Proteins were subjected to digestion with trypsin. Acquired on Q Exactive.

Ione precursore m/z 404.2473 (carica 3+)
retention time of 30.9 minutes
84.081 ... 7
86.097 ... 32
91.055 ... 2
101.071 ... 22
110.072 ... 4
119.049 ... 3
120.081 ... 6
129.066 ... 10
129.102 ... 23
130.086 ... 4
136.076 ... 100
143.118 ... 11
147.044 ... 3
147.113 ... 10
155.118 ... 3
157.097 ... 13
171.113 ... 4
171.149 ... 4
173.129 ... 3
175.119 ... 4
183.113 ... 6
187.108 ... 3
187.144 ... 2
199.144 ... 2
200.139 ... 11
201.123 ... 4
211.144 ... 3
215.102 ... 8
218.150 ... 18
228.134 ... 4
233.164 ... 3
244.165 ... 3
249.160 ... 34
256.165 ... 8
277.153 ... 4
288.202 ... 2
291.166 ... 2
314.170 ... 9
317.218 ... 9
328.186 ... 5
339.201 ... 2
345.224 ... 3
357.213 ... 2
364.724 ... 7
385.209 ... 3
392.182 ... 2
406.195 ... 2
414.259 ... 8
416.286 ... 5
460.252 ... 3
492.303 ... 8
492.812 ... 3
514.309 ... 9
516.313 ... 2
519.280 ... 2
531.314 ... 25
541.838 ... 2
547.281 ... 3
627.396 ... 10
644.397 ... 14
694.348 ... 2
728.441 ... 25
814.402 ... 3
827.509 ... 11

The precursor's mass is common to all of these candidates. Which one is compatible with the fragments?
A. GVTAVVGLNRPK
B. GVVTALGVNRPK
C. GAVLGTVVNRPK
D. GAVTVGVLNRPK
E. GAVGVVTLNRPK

Result: E, GAVGVVTLNRPK.

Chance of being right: 99%
Peak assignments:
84.081	K-NH3 immonium
86.097	L/I immonium
101.071	a_2
129.066	b_2
129.102	y_1-H2O
130.086	y_1-NH3
147.113	y_1
200.139	a_3
228.134	b_3
244.165	y_2
256.165	int. VGV
357.213	int. GVVT
364.724	y_6 2+
414.259	y_7 2+
492.303	y_9 2+
514.309	y_4
541.838	y_10 2+
627.396	y_5
728.441	y_6
827.509	y_7
Further peaks fit a co-eluting peptide: YLDVVAK (2+), giving y_2 218.150, b_2 277.153, y_3 317.218, b_3 392.182, y_4 416.286, y_5 531.314, y_6 644.397